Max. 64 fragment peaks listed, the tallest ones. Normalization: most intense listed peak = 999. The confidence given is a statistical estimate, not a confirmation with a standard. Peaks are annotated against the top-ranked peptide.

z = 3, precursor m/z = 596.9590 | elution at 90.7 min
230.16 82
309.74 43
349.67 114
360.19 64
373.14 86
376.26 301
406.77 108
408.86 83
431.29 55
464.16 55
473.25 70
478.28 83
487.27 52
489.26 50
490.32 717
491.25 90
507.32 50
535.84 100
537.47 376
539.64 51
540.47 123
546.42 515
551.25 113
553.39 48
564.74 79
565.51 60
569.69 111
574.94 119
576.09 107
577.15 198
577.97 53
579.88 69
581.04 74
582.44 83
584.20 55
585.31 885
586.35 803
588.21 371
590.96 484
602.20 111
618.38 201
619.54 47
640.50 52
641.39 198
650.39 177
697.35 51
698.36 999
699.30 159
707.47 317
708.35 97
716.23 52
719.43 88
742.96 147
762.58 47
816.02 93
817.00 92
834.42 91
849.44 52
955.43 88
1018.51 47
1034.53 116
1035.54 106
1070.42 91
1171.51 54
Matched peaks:
y1	376.26
y2	490.32
y3	618.38
y3++	309.74
y4	719.43
y5	834.42
y7++	546.42
b3	551.25
b4	698.36
b4++	349.67
b6	955.43
b6++	478.28
b7	1070.42
b7++	535.84
b8	1171.51
b9++	650.39
b10++	707.47
y2-NH3	473.25
y5-H2O++	408.86
y7-H2O++	537.47
b8-H2O++	577.15
b9-H2O++	641.39
p-H2O+++	590.96
y2 13C	491.25
y3 13C	619.54
b4 13C	699.30
Best candidate: [TMT6plex]-SAYM[Oxidation]PC[Carbamidomethyl]DTQNK[TMT6plex]
Certainty: confident
Other possibilities: none found
PTMs: a TMT 6/10/11-plex tag on the N-terminus, oxidation on M4, carbamidomethylation on C6 and a TMT 6/10/11-plex tag on K11
Theoretical neutral mass: 1787.8588 Da
Error: -2.0 ppm
Intensity explained: 55%
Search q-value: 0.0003
Source protein: Dipeptidase 1 (Dpep1, P31430)
Protein positions: 82-92
Species: Rattus norvegicus
Neutral mass: 1787.855 Da

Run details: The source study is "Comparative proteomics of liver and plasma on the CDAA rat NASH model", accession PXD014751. In terms of species, the sample is from Rattus norvegicus. Conditions of this sample: strain: Han Wistar (RjHan:WI); time: 12 weeks on diet; diet: CDAA and CSAA animals mixed in one TMT plex. Digestion protease: trypsin. Measured on Orbitrap Fusion Lumos (CID). Fragment m/z values are accurate only to about 0.5.